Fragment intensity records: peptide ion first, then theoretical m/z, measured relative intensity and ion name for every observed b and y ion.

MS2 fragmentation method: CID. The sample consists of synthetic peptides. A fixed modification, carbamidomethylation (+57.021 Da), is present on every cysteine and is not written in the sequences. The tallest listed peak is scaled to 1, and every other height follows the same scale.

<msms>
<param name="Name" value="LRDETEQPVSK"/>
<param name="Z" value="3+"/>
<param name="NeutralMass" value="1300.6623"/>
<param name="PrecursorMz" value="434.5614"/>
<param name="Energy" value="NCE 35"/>
<productMz>147.113 215.637 234.145 257.635 279.666 308.158 333.213 344.187 372.680 385.219 394.711 430.266 485.235 514.262 516.746 534.770 558.325 578.286 594.796 615.310 687.367 744.352 872.411</productMz>
<height>0.04 0.47 0.58 0.06 0.19 0.32 0.08 0.13 1.00 0.06 0.11 0.28 0.06 0.20 0.05 0.11 0.96 0.12 0.05 0.28 0.19 0.26 0.09</height>
<annotation>"y1" "y4(2+)" "y2" "b4(2+)" "y5(2+)" "b5(2+)" "y3" "y6(2+)" "b6(2+)" "b3" "y7(2+)" "y4" "b8(2+)" "b4" "y9(2+)" "b9(2+)" "y5" "b10(2+)" "y10(2+)" "b5" "y6" "b6" "b7"</annotation>
</msms>

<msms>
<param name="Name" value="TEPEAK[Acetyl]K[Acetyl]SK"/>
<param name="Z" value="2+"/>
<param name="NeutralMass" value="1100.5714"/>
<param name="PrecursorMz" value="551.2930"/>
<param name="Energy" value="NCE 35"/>
<productMz>231.098 436.248 645.393 871.488</productMz>
<height>0.05 1.00 0.01 0.16</height>
<annotation>"b2" "y7(2+)" "y5" "y7"</annotation>
</msms>

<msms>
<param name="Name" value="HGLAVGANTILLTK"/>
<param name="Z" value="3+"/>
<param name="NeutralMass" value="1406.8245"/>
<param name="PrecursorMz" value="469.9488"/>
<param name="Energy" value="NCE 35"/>
<productMz>147.113 195.088 239.642 248.160 268.153 294.210 303.672 308.172 344.734 360.693 361.245 379.209 401.755 411.217 437.274 474.329 478.277 515.319 524.301 535.299 580.843 587.413 606.336 607.379 631.367 688.460 720.379 802.503 821.426</productMz>
<height>0.05 0.02 0.03 0.28 0.21 0.03 0.55 0.03 0.09 0.05 0.31 0.24 0.41 0.64 0.09 0.33 0.47 0.09 0.33 1.00 0.43 0.52 0.48 0.14 0.31 0.17 0.26 0.19 0.05</height>
<annotation>"y1" "b2" "b5(2+)" "y2" "b6(2+)" "y5(2+)" "b7(2+)" "b3" "y6(2+)" "b8(2+)" "y3" "b4" "y7(2+)" "b9(2+)" "y8(2+)" "y4" "b5" "y10(2+)" "b11(2+)" "b6" "b12(2+)" "y5" "b7" "y12(2+)" "b13(2+)" "y6" "b8" "y7" "b9"</annotation>
</msms>

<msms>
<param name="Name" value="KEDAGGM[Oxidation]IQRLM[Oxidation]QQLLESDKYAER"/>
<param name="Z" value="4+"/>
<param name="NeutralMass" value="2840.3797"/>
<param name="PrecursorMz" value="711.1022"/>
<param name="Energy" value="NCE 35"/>
<productMz>333.682 373.172 375.199 434.712 497.575 499.233 538.262 540.261 555.775 558.252 577.955 608.311 612.317 615.650 632.660 658.664 666.357 675.346 676.346 681.829 687.675 740.376 745.858 762.052 781.384 800.067 809.887 813.893 818.371 823.070 823.746 862.088 866.429 868.416 870.435 889.763 905.102 922.971 946.430 948.486 987.493 997.458 1088.522 1110.543</productMz>
<height>0.12 0.08 0.08 0.08 0.04 0.04 0.27 0.08 0.12 0.04 0.08 0.08 0.08 0.04 0.08 0.08 0.19 0.31 0.12 0.19 0.15 0.08 0.08 0.04 0.27 0.27 0.12 0.08 0.04 0.04 0.38 0.58 0.27 0.23 0.12 0.08 1.00 0.15 0.04 0.08 0.12 0.23 0.12 0.15</height>
<annotation>"y5(2+)" "b3" "y3" "y7(2+)" "b13(3+)" "y8(2+)" "y4" "b14(3+)" "y9(2+)" "b6" "b15(3+)" "b11(2+)" "y10(2+)" "b16(3+)" "y15(3+)" "b17(3+)" "y5" "y16(3+)" "y11(2+)" "b12(2+)" "b18(3+)" "y12(2+)" "b13(2+)" "y18(3+)" "y6" "y20(3+)" "b14(2+)" "y13(2+)" "b8" "b21(3+)" "y21(3+)" "y22(3+)" "b15(2+)" "y7" "y14(2+)" "b23(3+)" "y23(3+)" "b16(2+)" "b9" "y15(2+)" "b17(2+)" "y8" "b19(2+)" "y9"</annotation>
</msms>

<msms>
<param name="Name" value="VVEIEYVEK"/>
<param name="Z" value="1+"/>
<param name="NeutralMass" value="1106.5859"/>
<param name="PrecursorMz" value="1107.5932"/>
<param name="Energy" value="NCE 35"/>
<productMz>328.187 375.224 441.271 538.287 570.313 667.330 733.377 780.414 832.445 909.456 961.488 1008.525</productMz>
<height>0.08 0.10 0.13 0.71 0.27 0.32 1.00 0.46 0.38 0.20 0.25 0.03</height>
<annotation>"b3" "y3" "b4" "y4" "b5" "y5" "b6" "y6" "b7" "y7" "b8" "y8"</annotation>
</msms>

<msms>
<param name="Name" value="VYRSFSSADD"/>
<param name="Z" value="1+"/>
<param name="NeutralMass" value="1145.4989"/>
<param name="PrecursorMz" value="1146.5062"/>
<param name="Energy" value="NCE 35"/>
<productMz>419.240 740.373 827.405 884.374 898.442 1013.469</productMz>
<height>0.02 0.01 0.01 0.03 0.03 1.00</height>
<annotation>"b3" "b6" "b7" "y8" "b8" "b9"</annotation>
</msms>

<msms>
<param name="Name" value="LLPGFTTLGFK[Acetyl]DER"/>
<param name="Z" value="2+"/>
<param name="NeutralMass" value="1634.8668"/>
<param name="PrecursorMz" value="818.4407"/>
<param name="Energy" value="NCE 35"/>
<productMz>304.162 528.318 589.294 705.357 730.413 736.362 793.384 843.497 900.519 906.468 1007.516 1108.563 1409.706</productMz>
<height>0.03 0.01 0.02 1.00 0.01 0.02 0.09 0.03 0.01 0.02 0.02 0.04 0.03</height>
<annotation>"y2" "b5" "y4" "y12(2+)" "b7" "y5" "y6" "b8" "b9" "y7" "y8" "y9" "y12"</annotation>
</msms>

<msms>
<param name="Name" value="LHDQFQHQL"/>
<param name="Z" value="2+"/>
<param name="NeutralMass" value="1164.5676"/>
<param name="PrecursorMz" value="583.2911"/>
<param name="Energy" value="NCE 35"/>
<productMz>251.150 260.160 366.177 397.219 400.706 453.714 494.236 517.744 525.278 526.749 641.304 672.346 769.363 800.405 906.422 915.432</productMz>
<height>0.34 0.05 0.10 0.18 0.01 0.08 0.09 1.00 0.07 0.83 0.11 0.08 0.20 0.10 0.20 0.70</height>
<annotation>"b2" "y2" "b3" "y3" "y6(2+)" "b7(2+)" "b4" "b8(2+)" "y4" "y8(2+)" "b5" "y5" "b6" "y6" "b7" "y7"</annotation>
</msms>

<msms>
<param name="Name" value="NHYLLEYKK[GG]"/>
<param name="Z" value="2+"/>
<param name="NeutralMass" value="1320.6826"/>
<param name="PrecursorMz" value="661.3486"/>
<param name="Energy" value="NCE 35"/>
<productMz>252.109 261.156 389.251 397.724 415.172 528.257 531.274 535.798 552.314 604.327 641.341 681.357 770.383 794.441 907.525 933.446 1061.542 1070.588</productMz>
<height>0.56 0.37 0.21 0.23 0.67 0.43 0.05 0.02 0.75 0.85 0.35 0.49 0.47 0.72 0.94 0.25 0.24 1.00</height>
<annotation>"b2" "y1" "y2" "y5(2+)" "b3" "b4" "b8(2+)" "y7(2+)" "y3" "y8(2+)" "b5" "y4" "b6" "y5" "y6" "b7" "b8" "y7"</annotation>
</msms>